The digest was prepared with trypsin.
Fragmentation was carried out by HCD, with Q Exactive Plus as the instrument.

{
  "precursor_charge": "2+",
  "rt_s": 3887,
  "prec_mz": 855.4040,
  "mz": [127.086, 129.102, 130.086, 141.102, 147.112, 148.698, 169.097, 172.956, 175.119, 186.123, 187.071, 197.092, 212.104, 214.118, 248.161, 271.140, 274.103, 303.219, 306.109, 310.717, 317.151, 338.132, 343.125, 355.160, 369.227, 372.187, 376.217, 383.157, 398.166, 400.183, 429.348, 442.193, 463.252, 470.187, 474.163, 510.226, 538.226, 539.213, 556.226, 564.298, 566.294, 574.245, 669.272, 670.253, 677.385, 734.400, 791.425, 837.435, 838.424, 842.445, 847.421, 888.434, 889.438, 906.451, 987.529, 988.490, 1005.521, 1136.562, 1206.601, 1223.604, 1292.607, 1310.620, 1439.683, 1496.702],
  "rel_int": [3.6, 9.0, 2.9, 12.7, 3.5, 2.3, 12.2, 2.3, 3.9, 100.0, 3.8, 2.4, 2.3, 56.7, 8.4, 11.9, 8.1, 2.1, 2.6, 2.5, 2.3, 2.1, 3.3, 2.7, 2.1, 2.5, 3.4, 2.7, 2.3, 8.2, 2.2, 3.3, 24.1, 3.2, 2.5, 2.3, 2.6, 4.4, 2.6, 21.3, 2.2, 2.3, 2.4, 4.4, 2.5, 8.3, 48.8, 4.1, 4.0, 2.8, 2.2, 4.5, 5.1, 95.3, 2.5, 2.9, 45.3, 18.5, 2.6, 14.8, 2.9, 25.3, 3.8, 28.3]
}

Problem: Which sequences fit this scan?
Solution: NVGESSMVN(deam)GGLTSQTK (0.99)

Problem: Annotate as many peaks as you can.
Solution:
y1-H2O 129.10
y1-NH3 130.09
y1 147.11
a2 186.12
internal GE 187.07
b2-NH3 197.09
b2 214.12
y2 248.16
b3 271.14
internal GES 274.10
a4 372.19
y3 376.22
b4-NH3 383.16
b4 400.18
y4 463.25
b5-NH3 470.19
b6-H2O 556.23
y5 564.30
b6 574.25
y6 677.39
y7 734.40
y8 791.43
y9-H2O 888.43
y9-NH3 889.44
y9 906.45
y10-H2O 987.53
y10-NH3 988.49
y10 1005.52
y11 1136.56
y12 1223.60
y13-H2O 1292.61
y13 1310.62
y14 1439.68
y15 1496.70

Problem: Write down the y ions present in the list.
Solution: y1, y2, y3, y4, y5, y6, y7, y8, y9, y10, y11, y12, y13, y14 and y15.